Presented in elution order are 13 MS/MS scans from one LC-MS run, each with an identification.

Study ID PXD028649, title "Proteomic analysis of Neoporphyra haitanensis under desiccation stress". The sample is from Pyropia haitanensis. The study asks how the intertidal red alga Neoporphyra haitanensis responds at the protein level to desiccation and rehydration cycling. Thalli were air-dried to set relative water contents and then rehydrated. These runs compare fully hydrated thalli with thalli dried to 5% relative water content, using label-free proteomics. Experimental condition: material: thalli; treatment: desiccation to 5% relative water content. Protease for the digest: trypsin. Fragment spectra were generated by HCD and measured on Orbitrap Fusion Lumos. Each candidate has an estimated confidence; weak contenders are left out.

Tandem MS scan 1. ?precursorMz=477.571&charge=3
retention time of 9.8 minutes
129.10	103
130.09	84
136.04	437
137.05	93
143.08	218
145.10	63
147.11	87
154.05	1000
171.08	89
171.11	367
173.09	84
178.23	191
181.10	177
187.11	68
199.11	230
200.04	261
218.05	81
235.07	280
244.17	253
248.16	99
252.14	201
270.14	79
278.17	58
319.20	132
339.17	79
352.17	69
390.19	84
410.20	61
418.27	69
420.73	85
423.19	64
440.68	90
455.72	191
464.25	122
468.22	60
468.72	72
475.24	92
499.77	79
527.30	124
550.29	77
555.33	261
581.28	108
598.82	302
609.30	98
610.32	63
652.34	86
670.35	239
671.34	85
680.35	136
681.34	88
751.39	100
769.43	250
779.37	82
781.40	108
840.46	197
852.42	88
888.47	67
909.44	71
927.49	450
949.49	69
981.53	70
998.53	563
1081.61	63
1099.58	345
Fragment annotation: [(147.11, "y1 +K"), (248.16, "y2 +T"), (319.20, "y3 +A"), (418.27, "y4 +V"), (555.33, "y5 +H"), (278.17, "y5(2+)"), (670.35, "y6 +D"), (769.43, "y7 +V"), (840.46, "y8 +A"), (420.73, "y8(2+)"), (927.49, "y9 +S"), (464.25, "y9(2+)"), (998.53, "y10 +A"), (499.77, "y10(2+)"), (1099.58, "y11 +T"), (550.29, "y11(2+)"), (598.82, "y12(2+) +P"), (235.07, "b2 +SM[Oxidation]"), (129.10, "y1-H2O"), (130.09, "y1-NH3"), (652.34, "y6-H2O"), (171.08, "b2-CH4SO"), (252.14, "int(PTA-H2O)"), (270.14, "int(PTA)")]
Proposed sequence: SM[Oxidation]PTASAVDHVATK
Certainty: almost certain
Calculated monoisotopic mass: 1429.6871 Da | Precursor neutral mass: 1429.691 Da

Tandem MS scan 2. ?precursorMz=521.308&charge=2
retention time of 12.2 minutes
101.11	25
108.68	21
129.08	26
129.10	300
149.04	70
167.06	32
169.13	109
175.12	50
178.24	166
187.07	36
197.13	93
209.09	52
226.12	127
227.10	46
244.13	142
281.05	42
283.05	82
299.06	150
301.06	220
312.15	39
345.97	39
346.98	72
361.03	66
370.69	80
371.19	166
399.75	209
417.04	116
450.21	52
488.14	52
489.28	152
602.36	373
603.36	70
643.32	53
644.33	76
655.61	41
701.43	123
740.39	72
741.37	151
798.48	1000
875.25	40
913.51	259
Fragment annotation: [(175.12, "y1 +R"), (489.28, "y4 +SVQ"), (602.36, "y5 +L"), (701.43, "y6 +V"), (798.48, "y7 +P"), (399.75, "y7(2+)"), (913.51, "y8 +D"), (244.13, "b2 +KD"), (226.12, "b2-H2O"), (227.10, "b2-NH3"), (101.11, "a1"), (169.13, "int(PV-CO)"), (197.13, "int(PV)"), (312.15, "int(DPV)")]
Proposed sequence: KDPVLSVQR
Certainty: almost certain
Calculated monoisotopic mass: 1040.5978 Da | Precursor neutral mass: 1040.601 Da

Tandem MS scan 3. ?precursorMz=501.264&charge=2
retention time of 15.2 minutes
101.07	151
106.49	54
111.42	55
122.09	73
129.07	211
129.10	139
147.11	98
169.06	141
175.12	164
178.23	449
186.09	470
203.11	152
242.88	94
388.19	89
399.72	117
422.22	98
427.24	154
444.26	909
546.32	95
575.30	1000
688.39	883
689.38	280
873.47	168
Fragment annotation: [(175.12, "y1 +R"), (444.26, "y4 +PTA"), (575.30, "y5 +M"), (688.39, "y6 +I"), (873.47, "y8 +GQ"), (129.07, "b2 +GA"), (186.09, "b3 +G"), (427.24, "b5 +QI"), (399.72, "y7-H2O(2+)"), (101.07, "a2")]
Proposed sequence: GAGQIMPTAR
Certainty: almost certain
Calculated monoisotopic mass: 1000.5124 Da | Precursor neutral mass: 1000.513 Da

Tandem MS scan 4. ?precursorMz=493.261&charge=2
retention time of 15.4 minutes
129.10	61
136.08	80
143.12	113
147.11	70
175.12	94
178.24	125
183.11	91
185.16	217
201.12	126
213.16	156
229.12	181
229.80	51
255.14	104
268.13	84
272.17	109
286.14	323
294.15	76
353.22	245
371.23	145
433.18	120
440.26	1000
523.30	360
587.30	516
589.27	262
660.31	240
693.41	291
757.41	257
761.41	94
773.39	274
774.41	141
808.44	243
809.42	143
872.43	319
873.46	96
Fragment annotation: [(175.12, "y1 +R"), (272.17, "y2 +P"), (440.26, "y4 +PA"), (587.30, "y5 +M[Oxidation]"), (294.15, "y5(2+)"), (757.41, "y7 +GI"), (872.43, "y8 +D"), (229.12, "b2 +LD"), (286.14, "b3 +G"), (255.14, "y2-NH3"), (523.30, "y5-CH4SO"), (693.41, "y7-CH4SO"), (268.13, "b3-H2O"), (201.12, "a2")]
Proposed sequence: LDGIM[Oxidation]PAPR
Certainty: almost certain
Calculated monoisotopic mass: 984.5063 Da | Precursor neutral mass: 984.507 Da

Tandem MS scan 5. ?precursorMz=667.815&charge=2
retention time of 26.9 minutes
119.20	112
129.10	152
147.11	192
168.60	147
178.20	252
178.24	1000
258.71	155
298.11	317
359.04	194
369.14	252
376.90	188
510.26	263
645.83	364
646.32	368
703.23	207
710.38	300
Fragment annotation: [(147.11, "y1 +K"), (510.26, "y4 +EAY"), (710.38, "y6 +SL"), (298.11, "b3 +[Gln->pyro-Glu]-QDA"), (369.14, "b4 +A"), (129.10, "y1-H2O")]
Proposed sequence: [Gln->pyro-Glu]-QDAAQQSLEAYK
Certainty: highly likely
Calculated monoisotopic mass: 1333.6150 Da | Precursor neutral mass: 1333.615 Da

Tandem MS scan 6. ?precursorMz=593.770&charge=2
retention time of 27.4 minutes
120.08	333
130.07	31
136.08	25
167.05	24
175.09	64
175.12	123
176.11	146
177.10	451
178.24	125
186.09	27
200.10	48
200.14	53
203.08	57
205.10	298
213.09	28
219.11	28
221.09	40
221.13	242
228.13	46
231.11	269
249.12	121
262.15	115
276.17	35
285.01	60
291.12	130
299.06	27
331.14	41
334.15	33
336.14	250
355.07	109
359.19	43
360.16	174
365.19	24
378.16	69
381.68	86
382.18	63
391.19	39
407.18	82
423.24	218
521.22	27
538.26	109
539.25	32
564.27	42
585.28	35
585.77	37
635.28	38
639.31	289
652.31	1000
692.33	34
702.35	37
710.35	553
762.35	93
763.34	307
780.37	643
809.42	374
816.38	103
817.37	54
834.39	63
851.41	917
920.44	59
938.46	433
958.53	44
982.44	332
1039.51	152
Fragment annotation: [(175.12, "y1 +R"), (276.17, "y2 +T"), (423.24, "y3 +F"), (538.26, "y4 +D"), (652.31, "y6 +GG"), (780.37, "y7 +Q"), (851.41, "y8 +A"), (982.44, "y9 +M"), (205.10, "b2 +GF"), (336.14, "b3 +M"), (407.18, "b4 +A"), (635.28, "y6-NH3"), (762.35, "y7-H2O"), (763.34, "y7-NH3"), (381.68, "y7-H2O(2+)"), (382.18, "y7-NH3(2+)"), (177.10, "a2"), (175.09, "int(MA-CO)"), (186.09, "int(QG)"), (200.10, "int(AQ)"), (203.08, "int(MA)"), (221.13, "int(FT-CO)"), (249.12, "int(FT)"), (120.08, "imm. F")]
Proposed sequence: GFMAQGGDFTR
Certainty: almost certain
Calculated monoisotopic mass: 1185.5237 Da | Precursor neutral mass: 1185.525 Da

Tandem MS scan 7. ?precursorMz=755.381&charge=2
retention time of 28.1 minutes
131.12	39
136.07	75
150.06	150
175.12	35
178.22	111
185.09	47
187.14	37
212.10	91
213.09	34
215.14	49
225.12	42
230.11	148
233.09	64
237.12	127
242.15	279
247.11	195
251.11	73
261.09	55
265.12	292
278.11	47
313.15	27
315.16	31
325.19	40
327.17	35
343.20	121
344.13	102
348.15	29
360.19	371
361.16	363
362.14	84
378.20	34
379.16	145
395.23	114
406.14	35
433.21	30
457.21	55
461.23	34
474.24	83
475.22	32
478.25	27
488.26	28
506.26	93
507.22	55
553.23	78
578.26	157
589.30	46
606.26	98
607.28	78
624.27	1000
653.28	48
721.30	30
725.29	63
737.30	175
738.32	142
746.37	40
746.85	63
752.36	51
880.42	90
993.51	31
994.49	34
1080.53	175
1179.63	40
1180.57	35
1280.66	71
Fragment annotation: [(175.12, "y1 +R"), (653.28, "y5"), (752.36, "y6 +V"), (880.42, "y7 +Q"), (993.51, "y8 +I"), (1080.53, "y9 +S"), (1280.66, "y11 +TV"), (230.11, "b2 +QT"), (488.26, "y8-H2O(2+)"), (212.10, "b2-H2O"), (213.09, "b2-NH3"), (313.15, "b3-H2O"), (746.37, "parent-H2O(2+)"), (136.07, "imm. Y")]
Proposed sequence: QTTVSIQVYEGER
Certainty: highly likely
Calculated monoisotopic mass: 1508.7471 Da | Precursor neutral mass: 1508.747 Da

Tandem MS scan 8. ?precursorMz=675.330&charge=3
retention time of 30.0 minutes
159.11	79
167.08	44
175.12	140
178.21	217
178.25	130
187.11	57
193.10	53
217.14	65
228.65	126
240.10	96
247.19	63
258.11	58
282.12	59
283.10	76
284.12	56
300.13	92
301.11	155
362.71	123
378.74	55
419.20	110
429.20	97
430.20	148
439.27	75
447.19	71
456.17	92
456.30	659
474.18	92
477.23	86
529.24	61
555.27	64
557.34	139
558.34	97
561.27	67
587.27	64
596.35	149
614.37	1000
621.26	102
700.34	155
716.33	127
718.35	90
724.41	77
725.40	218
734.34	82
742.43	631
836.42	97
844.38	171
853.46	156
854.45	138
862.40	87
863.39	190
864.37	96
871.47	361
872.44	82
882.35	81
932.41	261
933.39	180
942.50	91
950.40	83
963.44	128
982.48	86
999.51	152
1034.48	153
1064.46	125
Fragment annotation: [(175.12, "y1 +R"), (456.30, "y4 +PAL"), (228.65, "y4(2+)"), (557.34, "y5 +T"), (614.37, "y6 +G"), (742.43, "y7 +Q"), (871.47, "y8 +E"), (942.50, "y9 +A"), (999.51, "y10 +G"), (555.27, "b6"), (718.35, "b7 +Y"), (862.40, "b9 +SG"), (439.27, "y4-NH3"), (596.35, "y6-H2O"), (724.41, "y7-H2O"), (725.40, "y7-NH3"), (362.71, "y7-H2O(2+)"), (853.46, "y8-H2O"), (854.45, "y8-NH3"), (700.34, "b7-H2O"), (844.38, "b9-H2O"), (1064.46, "b11-H2O"), (240.10, "int(EQ-H2O)"), (258.11, "int(EQ)"), (284.12, "int(PEG)"), (447.19, "int(PEGY)")]
Proposed sequence: LGTPEGYSGYGAEQGTPALR
Certainty: almost certain
Calculated monoisotopic mass: 2022.9647 Da | Precursor neutral mass: 2022.968 Da

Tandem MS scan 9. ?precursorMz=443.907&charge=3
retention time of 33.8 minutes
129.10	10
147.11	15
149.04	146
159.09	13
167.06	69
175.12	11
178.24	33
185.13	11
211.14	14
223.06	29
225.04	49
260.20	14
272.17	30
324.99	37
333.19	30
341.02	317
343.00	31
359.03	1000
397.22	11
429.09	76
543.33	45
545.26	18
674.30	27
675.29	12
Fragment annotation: [(147.11, "y1 +K"), (333.19, "y2 +W"), (543.33, "y4 +PL"), (272.17, "y4(2+)"), (545.26, "b5"), (674.30, "b6 +E"), (129.10, "y1-H2O"), (159.09, "imm. W")]
Proposed sequence: KTEADEIPLWK
Certainty: highly likely
Calculated monoisotopic mass: 1328.6976 Da | Precursor neutral mass: 1328.699 Da

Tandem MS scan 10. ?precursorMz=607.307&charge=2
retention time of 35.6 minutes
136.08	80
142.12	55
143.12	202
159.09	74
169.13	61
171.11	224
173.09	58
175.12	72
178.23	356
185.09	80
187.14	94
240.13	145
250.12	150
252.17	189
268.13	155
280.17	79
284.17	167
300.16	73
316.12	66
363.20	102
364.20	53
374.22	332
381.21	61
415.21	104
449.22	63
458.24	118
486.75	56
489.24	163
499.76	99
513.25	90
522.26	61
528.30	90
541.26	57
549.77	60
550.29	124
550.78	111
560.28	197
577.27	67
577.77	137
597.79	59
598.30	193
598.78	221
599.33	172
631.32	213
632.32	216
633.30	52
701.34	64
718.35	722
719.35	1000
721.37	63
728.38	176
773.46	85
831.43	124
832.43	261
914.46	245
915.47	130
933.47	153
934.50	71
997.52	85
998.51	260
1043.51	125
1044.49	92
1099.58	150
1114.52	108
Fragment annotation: [(284.17, "y2 +HK"), (415.21, "y3 +M"), (528.30, "y4 +L"), (599.33, "y5 +A"), (728.38, "y6 +E"), (914.46, "y7 +W"), (1043.51, "y8 +E"), (522.26, "y8(2+)"), (1114.52, "y9 +A"), (171.11, "b2 +VA"), (300.16, "b3 +E"), (449.22, "y7-NH3(2+)"), (513.25, "y8-H2O(2+)"), (143.12, "a2"), (598.30, "parent-H2O(2+)"), (598.78, "parent-NH3(2+)"), (159.09, "imm. W")]
Proposed sequence: VAEWEALMHK
Certainty: almost certain
Calculated monoisotopic mass: 1212.5961 Da | Precursor neutral mass: 1212.599 Da

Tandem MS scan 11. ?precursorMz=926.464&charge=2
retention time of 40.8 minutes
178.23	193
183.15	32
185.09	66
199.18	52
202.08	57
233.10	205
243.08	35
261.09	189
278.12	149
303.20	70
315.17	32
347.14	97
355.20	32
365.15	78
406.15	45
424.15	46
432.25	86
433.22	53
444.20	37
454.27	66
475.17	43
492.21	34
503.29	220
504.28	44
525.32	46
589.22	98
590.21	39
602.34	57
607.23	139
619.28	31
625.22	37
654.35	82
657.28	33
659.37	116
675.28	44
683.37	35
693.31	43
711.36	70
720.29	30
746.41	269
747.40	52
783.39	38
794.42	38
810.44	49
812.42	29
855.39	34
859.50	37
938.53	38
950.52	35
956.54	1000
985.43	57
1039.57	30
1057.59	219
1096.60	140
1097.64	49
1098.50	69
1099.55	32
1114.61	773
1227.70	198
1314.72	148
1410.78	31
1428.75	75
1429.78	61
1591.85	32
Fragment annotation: [(303.20, "y3 +GVK"), (432.25, "y4 +E"), (503.29, "y5 +A"), (602.34, "y6 +V"), (659.37, "y7 +G"), (746.41, "y8 +S"), (859.50, "y9 +I"), (956.54, "y10 +P"), (1057.59, "y11 +T"), (1114.61, "y12 +G"), (1227.70, "y13 +L"), (1314.72, "y14 +S"), (1428.75, "y15 +N"), (1591.85, "y16 +Y"), (261.09, "b2 +EM"), (424.15, "b3 +Y"), (625.22, "b5 +NS"), (938.53, "y10-H2O"), (1039.57, "y11-H2O"), (1096.60, "y12-H2O"), (1410.78, "y15-H2O"), (243.08, "b2-H2O"), (607.23, "b5-H2O"), (720.29, "b6-H2O"), (233.10, "a2"), (202.08, "int(NS)"), (278.12, "int(YN)"), (315.17, "int(NSL)"), (347.14, "int(YNS-H2O)"), (365.15, "int(YNS)"), (454.27, "int(PISGV)")]
Proposed sequence: EMYNSLGTPISGVAEGVK
Certainty: almost certain
Calculated monoisotopic mass: 1850.9084 Da | Precursor neutral mass: 1850.913 Da

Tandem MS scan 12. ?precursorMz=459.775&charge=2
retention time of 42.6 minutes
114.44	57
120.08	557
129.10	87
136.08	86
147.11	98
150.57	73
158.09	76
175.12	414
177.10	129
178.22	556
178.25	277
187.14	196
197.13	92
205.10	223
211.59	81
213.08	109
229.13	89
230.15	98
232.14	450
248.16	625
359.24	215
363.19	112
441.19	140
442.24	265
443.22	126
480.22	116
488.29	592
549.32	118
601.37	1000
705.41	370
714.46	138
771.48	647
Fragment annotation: [(175.12, "y1 +R"), (359.24, "y3 +IA"), (488.29, "y4 +E"), (601.37, "y5 +I"), (714.46, "y6 +I"), (771.48, "y7 +G"), (205.10, "b2 +FG"), (158.09, "y1-NH3"), (229.13, "y2-NH3"), (177.10, "a2"), (120.08, "imm. F")]
Proposed sequence: FGIIEIAR
Certainty: almost certain
Calculated monoisotopic mass: 917.5335 Da | Precursor neutral mass: 917.535 Da

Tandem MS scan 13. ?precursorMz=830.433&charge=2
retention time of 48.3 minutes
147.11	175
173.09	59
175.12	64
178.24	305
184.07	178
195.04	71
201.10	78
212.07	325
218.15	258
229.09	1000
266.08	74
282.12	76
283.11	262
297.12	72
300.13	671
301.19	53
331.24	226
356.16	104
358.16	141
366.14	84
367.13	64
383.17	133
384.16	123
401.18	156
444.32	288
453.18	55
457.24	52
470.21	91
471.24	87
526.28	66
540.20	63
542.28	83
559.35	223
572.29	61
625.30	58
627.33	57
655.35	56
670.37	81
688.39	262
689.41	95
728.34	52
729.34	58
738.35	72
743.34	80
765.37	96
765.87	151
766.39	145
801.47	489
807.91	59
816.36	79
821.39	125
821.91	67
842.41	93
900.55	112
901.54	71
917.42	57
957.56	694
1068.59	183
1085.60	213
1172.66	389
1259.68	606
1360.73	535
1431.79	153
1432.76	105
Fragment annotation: [(147.11, "y1 +K"), (218.15, "y2 +A"), (331.24, "y3 +L"), (444.32, "y4 +I"), (559.35, "y5 +D"), (688.39, "y6 +E"), (801.47, "y7 +L"), (900.55, "y8 +V"), (957.56, "y9 +G"), (1085.60, "y10 +Q"), (1172.66, "y11 +S"), (1259.68, "y12 +S"), (1360.73, "y13 +T"), (1431.79, "y14 +A"), (229.09, "b2 +NN"), (300.13, "b3 +A"), (401.18, "b4 +T"), (670.37, "y6-H2O"), (1068.59, "y10-NH3"), (212.07, "b2-NH3"), (282.12, "b3-H2O"), (283.11, "b3-NH3"), (383.17, "b4-H2O"), (384.16, "b4-NH3"), (470.21, "b5-H2O"), (201.10, "a2"), (821.91, "parent-NH3(2+)"), (173.09, "int(AT)"), (358.16, "int(LED)")]
Proposed sequence: NNATSSQGVLEDILAK
Certainty: almost certain
Calculated monoisotopic mass: 1658.8475 Da | Precursor neutral mass: 1658.851 Da